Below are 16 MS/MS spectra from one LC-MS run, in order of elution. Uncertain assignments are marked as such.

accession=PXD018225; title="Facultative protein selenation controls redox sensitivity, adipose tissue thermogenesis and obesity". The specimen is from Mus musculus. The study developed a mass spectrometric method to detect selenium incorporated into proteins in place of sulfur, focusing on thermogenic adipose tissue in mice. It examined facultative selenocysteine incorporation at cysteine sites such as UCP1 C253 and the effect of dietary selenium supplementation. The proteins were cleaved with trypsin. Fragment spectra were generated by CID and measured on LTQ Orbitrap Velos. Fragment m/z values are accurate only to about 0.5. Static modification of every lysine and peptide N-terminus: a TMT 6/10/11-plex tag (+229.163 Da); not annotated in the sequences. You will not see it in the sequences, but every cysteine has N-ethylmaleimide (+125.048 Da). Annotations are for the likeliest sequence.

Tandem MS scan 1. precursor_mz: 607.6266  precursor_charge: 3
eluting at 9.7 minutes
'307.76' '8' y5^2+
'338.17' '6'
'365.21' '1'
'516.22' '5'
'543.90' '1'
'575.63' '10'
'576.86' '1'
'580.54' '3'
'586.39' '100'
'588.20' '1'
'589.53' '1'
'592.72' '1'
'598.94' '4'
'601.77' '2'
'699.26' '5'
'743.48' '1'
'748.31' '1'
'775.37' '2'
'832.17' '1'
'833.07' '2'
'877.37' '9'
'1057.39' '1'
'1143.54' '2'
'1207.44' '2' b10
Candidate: AGNM(ox)GVGMEDGERPR [0.85] or anything else [0.15]
Modified residues: oxidation on M4; Theoretical neutral mass: 1819.8508 Da; Matched intensity: 6%; Bonds covered: 1 of 14; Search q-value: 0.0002; From protein: Protein PRRC2A (Prrc2a, Q7TSC1); Organism: Mus musculus

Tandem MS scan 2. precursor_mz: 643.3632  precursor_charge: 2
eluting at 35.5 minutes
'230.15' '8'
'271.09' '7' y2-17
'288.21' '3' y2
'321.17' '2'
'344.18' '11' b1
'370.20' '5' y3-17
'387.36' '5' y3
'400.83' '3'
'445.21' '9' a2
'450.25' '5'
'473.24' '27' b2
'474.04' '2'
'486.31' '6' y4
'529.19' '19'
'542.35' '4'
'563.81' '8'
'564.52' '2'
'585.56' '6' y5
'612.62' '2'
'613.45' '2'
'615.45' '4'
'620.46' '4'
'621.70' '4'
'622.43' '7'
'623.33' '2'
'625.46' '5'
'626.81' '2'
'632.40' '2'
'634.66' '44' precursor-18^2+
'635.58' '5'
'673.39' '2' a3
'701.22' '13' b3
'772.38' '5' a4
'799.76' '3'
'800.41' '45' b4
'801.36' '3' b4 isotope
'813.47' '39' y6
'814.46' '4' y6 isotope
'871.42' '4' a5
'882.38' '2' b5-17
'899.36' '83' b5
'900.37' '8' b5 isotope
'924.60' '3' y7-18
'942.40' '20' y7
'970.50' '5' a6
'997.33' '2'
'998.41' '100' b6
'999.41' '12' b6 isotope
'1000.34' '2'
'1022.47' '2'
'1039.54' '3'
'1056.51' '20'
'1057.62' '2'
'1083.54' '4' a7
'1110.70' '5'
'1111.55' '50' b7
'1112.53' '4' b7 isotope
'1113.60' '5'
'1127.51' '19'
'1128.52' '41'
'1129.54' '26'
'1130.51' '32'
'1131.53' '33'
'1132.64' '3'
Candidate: NECVVVIR [0.99]
Modified residues: only the fixed ones; Theoretical neutral mass: 1284.7063 Da; Matched intensity: 64%; Bonds covered: 7 of 7; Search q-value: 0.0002; From protein: Eukaryotic translation initiation factor 2 subunit 1 (Eif2s1, Q6ZWX6); Organism: Mus musculus

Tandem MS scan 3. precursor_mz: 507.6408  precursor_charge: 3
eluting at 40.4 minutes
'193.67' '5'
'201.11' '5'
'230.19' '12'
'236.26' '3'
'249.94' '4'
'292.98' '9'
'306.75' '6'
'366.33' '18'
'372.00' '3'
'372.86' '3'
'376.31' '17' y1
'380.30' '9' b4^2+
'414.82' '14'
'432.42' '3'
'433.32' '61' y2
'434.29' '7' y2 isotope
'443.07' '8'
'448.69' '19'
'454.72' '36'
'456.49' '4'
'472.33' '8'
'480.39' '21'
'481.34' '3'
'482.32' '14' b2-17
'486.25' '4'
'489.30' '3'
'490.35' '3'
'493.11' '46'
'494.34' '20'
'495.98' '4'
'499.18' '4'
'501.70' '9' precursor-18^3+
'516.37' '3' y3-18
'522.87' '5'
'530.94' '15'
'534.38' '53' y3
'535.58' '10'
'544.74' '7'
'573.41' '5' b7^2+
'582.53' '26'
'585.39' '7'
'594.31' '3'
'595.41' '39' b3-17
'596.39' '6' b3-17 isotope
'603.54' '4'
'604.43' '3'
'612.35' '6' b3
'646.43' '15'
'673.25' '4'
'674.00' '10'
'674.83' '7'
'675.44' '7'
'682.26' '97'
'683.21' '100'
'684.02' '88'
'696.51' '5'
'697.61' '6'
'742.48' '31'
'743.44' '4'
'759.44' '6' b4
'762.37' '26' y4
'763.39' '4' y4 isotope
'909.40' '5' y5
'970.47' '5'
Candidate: RLLFCTGK [0.50] or RLIFCTGK [0.50]

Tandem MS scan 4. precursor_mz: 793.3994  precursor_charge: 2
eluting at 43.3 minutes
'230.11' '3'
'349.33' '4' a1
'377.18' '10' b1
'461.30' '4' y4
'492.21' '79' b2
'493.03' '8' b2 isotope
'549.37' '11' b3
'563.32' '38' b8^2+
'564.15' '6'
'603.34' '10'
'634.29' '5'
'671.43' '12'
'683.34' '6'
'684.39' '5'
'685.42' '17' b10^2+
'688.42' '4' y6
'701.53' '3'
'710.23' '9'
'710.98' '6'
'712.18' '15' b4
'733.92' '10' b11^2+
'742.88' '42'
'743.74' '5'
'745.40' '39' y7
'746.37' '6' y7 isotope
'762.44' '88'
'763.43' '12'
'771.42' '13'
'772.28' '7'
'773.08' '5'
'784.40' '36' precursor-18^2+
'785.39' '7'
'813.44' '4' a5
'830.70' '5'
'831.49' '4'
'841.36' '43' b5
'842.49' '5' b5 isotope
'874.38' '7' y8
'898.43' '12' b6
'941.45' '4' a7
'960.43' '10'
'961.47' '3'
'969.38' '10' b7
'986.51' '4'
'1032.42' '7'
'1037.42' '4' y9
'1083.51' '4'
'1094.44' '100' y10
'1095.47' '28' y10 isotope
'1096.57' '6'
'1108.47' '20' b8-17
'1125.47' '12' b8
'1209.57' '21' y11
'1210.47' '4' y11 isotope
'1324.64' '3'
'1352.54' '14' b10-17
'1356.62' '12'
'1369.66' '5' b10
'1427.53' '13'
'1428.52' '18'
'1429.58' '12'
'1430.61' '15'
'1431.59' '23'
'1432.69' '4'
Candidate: FDGYEGARPFPT [0.99]
Modified residues: only the fixed ones; Theoretical neutral mass: 1584.7775 Da; Matched intensity: 60%; Bonds covered: 10 of 11; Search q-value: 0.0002; From protein: Beta-3 adrenergic receptor (Adrb3, P25962); Organism: Mus musculus

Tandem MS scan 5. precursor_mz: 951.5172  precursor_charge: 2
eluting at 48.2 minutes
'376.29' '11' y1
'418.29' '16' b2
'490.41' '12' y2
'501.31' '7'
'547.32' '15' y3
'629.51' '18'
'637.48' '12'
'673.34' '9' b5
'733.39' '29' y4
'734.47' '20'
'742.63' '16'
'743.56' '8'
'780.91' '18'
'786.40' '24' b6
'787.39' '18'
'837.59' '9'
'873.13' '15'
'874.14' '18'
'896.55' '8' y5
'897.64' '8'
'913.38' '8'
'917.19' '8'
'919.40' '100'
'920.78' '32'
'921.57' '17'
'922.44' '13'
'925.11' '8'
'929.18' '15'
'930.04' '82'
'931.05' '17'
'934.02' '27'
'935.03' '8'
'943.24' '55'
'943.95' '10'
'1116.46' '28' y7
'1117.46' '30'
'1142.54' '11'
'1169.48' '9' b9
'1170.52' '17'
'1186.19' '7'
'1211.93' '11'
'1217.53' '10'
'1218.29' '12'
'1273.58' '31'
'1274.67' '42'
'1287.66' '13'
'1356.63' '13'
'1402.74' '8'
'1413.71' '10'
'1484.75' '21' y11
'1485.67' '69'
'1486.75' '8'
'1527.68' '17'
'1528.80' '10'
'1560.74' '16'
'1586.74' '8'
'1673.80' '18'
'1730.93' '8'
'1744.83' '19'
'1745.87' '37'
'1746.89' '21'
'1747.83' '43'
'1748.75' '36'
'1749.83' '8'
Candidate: STPTGLYGYWGNK [0.99]
Modified residues: only the fixed ones; Theoretical neutral mass: 1901.0089 Da; Matched intensity: 14%; Bonds covered: 8 of 12; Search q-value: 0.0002; From protein: Inositol polyphosphate 5-phosphatase K (Inpp5k, Q8C5L6); Organism: Mus musculus

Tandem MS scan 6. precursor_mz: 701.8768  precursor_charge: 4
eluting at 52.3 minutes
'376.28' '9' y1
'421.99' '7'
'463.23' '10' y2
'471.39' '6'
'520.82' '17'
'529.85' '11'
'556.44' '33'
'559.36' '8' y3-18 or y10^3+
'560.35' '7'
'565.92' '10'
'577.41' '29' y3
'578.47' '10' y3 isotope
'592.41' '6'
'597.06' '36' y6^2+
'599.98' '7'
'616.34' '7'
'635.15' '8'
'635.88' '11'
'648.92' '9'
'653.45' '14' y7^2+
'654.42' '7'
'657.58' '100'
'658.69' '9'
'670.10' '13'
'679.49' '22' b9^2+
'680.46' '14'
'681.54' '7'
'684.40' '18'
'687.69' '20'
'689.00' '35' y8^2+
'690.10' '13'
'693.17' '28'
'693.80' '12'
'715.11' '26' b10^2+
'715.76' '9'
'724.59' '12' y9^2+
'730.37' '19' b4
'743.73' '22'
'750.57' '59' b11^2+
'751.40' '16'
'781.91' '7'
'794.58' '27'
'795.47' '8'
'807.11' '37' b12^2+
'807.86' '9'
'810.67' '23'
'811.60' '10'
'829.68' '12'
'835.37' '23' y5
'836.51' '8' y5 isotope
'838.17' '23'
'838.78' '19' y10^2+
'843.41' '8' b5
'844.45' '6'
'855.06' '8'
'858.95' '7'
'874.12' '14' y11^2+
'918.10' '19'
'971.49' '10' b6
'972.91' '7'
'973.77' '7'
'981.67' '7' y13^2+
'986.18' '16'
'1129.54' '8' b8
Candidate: NEQELQSACAALKEENSK [0.99]
Modified residues: only the fixed ones; Theoretical neutral mass: 2803.4631 Da; Matched intensity: 41%; Bonds covered: 13 of 17; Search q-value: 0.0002; From protein: Golgb1 protein (Golgb1, B2RWW2); Organism: Mus musculus

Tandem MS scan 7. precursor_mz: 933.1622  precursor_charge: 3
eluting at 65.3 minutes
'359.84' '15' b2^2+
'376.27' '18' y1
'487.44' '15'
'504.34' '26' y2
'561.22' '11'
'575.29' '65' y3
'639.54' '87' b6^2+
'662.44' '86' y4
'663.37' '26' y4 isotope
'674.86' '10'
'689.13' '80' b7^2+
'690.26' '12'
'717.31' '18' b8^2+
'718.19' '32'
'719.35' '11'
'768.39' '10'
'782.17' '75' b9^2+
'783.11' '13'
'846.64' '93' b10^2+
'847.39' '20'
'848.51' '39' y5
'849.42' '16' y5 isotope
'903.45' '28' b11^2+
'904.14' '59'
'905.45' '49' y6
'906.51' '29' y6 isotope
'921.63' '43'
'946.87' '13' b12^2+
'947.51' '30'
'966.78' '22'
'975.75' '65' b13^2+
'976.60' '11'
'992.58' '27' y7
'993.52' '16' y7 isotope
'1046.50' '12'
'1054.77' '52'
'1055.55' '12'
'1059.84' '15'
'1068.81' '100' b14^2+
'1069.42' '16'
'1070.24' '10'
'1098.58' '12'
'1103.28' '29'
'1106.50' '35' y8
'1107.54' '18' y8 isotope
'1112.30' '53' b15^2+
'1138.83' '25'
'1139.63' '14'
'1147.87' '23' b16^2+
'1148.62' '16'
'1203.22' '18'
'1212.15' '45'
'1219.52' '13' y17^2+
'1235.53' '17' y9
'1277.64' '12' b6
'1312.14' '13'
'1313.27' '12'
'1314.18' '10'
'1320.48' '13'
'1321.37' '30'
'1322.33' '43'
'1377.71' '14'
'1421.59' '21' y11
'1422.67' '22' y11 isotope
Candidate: MKPWFEVGEENSGWSAQK [0.99]
Modified residues: only the fixed ones; Theoretical neutral mass: 2796.4514 Da; Matched intensity: 63%; Bonds covered: 14 of 17; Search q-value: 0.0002; From protein: General vesicular transport factor p115 (Uso1, Q9Z1Z0); Organism: Mus musculus

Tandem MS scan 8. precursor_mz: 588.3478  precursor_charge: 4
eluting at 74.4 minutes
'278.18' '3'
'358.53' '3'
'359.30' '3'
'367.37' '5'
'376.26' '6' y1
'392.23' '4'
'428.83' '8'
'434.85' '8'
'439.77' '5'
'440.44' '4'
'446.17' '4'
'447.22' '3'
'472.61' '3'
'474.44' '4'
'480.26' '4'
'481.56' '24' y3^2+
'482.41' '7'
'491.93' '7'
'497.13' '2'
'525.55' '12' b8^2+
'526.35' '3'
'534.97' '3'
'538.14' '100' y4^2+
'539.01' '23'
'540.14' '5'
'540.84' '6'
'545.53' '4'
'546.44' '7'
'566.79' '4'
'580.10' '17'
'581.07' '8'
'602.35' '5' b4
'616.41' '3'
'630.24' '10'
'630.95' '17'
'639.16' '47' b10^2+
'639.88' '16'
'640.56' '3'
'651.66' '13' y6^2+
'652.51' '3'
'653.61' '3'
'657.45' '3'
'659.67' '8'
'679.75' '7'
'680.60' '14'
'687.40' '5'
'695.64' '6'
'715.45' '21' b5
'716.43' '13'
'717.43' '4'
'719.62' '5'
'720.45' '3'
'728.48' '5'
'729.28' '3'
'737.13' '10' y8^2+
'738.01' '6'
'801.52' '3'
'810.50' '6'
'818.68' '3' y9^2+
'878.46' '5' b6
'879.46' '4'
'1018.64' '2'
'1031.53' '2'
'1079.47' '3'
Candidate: ALMGLYNGQVLCKK [0.99]
Modified residues: only the fixed ones; Theoretical neutral mass: 2349.3521 Da; Matched intensity: 44%; Bonds covered: 7 of 13; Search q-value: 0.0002; From protein: Trifunctional enzyme subunit alpha, mitochondrial (Hadha, Q8BMS1); Organism: Mus musculus

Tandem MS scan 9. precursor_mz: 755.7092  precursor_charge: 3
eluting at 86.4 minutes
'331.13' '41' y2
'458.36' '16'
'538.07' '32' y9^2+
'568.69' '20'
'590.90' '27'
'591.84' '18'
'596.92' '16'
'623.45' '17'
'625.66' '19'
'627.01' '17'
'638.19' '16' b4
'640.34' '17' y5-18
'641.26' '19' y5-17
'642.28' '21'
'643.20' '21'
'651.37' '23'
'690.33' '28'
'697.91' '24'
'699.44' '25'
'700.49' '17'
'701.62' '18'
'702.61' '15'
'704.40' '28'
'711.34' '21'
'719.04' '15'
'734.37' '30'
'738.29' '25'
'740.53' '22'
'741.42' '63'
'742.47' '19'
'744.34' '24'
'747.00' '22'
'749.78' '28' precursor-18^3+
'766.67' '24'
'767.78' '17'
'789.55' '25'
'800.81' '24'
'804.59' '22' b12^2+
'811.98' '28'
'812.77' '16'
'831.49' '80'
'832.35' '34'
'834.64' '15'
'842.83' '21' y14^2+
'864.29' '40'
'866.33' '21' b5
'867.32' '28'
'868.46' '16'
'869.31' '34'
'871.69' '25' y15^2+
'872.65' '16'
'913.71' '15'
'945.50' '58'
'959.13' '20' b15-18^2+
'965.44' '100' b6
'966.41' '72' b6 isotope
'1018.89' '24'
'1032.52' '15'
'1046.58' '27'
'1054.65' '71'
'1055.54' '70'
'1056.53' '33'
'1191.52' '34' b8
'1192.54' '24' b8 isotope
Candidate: FFGGCVPEMALTPDDRR [0.98]
Modified residues: only the fixed ones; Theoretical neutral mass: 2264.0921 Da; Matched intensity: 27%; Bonds covered: 8 of 16; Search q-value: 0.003; From protein: Methionine--tRNA ligase, cytoplasmic (Mars1, Q68FL6); Organism: Mus musculus

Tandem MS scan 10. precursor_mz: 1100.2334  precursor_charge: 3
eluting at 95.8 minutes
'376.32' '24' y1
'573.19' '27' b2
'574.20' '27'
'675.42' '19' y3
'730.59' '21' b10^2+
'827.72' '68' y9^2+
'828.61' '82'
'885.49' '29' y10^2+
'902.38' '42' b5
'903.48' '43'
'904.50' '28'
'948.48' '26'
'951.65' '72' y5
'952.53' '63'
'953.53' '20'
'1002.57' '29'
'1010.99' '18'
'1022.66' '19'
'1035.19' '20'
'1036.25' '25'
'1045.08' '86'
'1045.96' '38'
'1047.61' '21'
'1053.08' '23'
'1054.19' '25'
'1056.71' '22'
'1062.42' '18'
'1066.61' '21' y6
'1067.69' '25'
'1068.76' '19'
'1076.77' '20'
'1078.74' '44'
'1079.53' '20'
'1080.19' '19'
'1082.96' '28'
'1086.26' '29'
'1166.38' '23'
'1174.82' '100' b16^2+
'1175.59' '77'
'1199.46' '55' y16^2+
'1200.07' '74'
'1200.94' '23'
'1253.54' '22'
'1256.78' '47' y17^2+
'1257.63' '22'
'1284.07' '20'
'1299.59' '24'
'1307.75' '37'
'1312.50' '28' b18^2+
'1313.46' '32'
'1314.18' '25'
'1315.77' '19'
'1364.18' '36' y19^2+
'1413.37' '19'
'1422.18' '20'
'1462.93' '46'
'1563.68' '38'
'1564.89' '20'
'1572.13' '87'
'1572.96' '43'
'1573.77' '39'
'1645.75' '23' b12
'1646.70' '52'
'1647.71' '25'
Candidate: CDITDNQSEVADKTEDYLWLK [0.90]
Modified residues: only the fixed ones; Theoretical neutral mass: 3297.6684 Da; Matched intensity: 27%; Bonds covered: 10 of 20; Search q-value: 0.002; From protein: Nuclear pore complex protein Nup93 (Nup93, Q8BJ71); Organism: Mus musculus

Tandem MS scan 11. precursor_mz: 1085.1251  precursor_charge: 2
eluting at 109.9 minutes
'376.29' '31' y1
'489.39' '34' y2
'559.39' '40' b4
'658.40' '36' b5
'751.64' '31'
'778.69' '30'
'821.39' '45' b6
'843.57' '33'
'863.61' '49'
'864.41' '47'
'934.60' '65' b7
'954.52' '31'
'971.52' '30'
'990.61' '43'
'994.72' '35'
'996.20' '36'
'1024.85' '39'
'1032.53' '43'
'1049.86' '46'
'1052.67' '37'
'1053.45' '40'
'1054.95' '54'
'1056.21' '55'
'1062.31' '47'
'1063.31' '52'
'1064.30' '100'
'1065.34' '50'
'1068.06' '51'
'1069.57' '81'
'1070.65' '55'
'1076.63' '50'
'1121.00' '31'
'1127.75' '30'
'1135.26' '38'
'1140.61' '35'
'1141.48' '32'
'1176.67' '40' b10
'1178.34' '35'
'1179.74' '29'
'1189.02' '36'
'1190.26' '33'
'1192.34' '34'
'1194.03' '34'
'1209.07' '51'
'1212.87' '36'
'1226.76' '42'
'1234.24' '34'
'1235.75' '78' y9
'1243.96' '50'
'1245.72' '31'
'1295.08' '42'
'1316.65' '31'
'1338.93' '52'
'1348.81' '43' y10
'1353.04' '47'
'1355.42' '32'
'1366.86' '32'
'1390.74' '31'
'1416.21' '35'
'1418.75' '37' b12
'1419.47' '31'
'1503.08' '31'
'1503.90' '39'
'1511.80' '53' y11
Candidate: GGSQVYIGNALEYVLK [0.99]
Modified residues: only the fixed ones; Theoretical neutral mass: 2168.2247 Da; Matched intensity: 19%; Bonds covered: 8 of 15; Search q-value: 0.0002; From protein: Collagen alpha-3(VI) chain (Col6a3, E9PWQ3); Organism: Mus musculus

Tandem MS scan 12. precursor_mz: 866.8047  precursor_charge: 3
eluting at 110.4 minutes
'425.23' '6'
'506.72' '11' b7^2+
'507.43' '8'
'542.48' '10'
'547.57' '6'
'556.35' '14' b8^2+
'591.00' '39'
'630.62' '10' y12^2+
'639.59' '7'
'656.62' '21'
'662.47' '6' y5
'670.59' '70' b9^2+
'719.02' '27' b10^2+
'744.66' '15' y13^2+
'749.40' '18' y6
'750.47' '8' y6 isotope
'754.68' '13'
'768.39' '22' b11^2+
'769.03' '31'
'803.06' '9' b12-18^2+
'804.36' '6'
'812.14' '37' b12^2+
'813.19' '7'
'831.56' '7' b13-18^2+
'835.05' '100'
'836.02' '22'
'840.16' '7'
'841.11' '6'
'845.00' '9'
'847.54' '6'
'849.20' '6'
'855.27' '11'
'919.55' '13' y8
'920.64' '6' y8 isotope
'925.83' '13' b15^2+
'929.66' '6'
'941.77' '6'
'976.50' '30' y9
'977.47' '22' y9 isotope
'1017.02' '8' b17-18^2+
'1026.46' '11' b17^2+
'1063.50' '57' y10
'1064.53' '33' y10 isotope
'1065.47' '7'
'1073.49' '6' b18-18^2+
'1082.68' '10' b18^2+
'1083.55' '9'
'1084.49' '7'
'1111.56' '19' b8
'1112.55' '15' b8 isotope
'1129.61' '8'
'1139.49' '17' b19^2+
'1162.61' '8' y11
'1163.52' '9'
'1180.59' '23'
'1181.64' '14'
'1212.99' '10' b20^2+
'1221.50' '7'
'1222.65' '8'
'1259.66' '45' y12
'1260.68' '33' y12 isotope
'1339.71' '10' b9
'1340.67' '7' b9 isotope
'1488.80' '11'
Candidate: ARPEELSVCPVSGGLSNLLFR [0.99]
Modified residues: only the fixed ones; Theoretical neutral mass: 2597.3838 Da; Matched intensity: 59%; Bonds covered: 13 of 20; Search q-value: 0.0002

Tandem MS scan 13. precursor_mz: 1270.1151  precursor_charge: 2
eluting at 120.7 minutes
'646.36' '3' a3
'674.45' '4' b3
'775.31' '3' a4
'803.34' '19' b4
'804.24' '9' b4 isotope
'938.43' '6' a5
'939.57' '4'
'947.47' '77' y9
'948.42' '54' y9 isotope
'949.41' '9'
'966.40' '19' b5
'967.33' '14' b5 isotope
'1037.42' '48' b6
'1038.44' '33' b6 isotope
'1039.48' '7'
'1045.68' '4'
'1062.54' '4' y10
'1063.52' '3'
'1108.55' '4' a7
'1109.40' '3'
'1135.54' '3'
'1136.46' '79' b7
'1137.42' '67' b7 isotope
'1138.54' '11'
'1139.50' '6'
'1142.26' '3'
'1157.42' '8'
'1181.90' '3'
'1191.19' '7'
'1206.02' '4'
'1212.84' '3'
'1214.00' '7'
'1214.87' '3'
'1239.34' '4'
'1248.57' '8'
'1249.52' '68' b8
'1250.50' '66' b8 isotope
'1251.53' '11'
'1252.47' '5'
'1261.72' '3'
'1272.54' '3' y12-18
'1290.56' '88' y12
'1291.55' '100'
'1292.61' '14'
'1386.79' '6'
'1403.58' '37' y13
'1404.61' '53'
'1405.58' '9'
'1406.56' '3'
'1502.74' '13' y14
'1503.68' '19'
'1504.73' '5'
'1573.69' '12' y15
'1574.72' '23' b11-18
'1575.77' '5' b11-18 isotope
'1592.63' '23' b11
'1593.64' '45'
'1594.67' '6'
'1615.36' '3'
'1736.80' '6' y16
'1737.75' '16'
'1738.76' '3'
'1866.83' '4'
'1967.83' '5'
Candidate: DCTEYAVLPMDGATLAEVMR [0.90]
Modified residues: only the fixed ones; Theoretical neutral mass: 2538.2007 Da; Matched intensity: 66%; Bonds covered: 8 of 19; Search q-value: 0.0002; From protein: Clustered mitochondria protein homolog (Cluh, Q5SW19); Organism: Mus musculus

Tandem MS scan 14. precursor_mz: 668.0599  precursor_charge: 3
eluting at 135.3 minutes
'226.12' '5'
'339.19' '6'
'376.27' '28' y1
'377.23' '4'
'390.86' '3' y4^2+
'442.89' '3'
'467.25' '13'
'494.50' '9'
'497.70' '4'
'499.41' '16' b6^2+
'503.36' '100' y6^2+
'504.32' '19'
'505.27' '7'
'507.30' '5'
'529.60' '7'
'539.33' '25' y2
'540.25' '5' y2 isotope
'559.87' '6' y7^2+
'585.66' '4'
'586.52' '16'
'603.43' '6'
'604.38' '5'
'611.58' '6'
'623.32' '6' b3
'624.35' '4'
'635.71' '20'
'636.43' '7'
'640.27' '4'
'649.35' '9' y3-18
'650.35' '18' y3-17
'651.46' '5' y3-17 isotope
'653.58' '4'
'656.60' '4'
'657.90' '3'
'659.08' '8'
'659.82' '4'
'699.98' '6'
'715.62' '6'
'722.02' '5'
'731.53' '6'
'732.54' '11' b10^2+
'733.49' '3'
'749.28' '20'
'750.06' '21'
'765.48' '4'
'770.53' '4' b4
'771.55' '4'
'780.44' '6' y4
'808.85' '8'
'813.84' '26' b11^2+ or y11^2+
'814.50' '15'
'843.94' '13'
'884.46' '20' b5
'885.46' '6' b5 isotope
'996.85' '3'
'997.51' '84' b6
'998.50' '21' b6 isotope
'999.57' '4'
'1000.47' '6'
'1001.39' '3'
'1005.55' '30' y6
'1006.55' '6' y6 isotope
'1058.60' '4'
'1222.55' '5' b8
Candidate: FVFFNIPQIQYK [0.99]
Modified residues: only the fixed ones; Theoretical neutral mass: 2001.1494 Da; Matched intensity: 59%; Bonds covered: 7 of 11; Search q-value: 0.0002; From protein: Small ribosomal subunit protein mS25 (Mrps25, Q9D125); Organism: Mus musculus

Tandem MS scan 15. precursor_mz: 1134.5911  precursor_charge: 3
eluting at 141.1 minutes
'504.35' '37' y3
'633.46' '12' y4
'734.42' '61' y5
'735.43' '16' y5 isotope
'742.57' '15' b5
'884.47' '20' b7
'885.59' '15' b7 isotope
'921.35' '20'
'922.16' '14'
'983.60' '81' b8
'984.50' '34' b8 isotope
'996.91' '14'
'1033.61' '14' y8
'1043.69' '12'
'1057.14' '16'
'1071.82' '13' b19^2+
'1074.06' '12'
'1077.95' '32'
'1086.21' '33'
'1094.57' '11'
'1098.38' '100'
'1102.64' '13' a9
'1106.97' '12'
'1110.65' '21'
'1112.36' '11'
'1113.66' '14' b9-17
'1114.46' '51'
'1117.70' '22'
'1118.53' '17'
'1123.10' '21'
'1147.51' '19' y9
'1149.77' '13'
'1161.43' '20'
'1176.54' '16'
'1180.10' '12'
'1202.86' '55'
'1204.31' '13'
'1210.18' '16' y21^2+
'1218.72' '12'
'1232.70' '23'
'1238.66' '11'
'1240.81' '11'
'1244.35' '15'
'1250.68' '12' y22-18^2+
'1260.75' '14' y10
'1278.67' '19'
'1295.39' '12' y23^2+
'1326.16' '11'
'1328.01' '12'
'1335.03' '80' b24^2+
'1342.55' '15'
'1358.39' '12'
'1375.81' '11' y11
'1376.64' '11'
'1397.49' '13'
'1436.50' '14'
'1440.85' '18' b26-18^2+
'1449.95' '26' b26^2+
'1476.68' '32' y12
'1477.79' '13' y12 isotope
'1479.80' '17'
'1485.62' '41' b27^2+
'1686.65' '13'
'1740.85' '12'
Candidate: ALQSLAAVFSSSGYQGETDLNDAITEAGK [0.90]
Modified residues: only the fixed ones; Theoretical neutral mass: 3400.7404 Da; Matched intensity: 45%; Bonds covered: 13 of 28; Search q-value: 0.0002; From protein: Sorting nexin-9 (Snx9, Q91VH2); Organism: Mus musculus

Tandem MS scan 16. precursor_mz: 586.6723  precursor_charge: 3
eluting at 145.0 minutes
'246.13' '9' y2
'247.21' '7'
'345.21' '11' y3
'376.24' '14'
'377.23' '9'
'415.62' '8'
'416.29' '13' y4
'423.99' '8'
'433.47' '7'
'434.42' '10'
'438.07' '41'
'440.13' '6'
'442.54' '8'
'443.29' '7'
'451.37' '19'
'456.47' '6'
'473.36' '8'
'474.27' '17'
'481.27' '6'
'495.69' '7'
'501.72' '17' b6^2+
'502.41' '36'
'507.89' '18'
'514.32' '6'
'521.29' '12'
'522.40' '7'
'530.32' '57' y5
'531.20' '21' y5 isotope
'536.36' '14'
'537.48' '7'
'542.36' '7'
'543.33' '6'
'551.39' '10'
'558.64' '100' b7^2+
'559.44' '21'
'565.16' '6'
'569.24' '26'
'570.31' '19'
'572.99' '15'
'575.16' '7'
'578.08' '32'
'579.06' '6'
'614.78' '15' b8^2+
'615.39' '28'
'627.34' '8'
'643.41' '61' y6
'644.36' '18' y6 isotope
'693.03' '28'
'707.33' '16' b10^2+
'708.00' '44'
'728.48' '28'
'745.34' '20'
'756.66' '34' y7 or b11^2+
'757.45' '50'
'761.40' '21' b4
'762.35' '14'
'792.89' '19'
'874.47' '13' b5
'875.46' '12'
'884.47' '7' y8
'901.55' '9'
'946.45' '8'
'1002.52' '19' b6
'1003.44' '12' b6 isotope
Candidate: VCFGIQLLNAVAR [0.99]
Modified residues: only the fixed ones; Theoretical neutral mass: 1756.9861 Da; Matched intensity: 39%; Bonds covered: 8 of 12; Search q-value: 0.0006; From protein: Monoglyceride lipase (Mgll, O35678); Organism: Mus musculus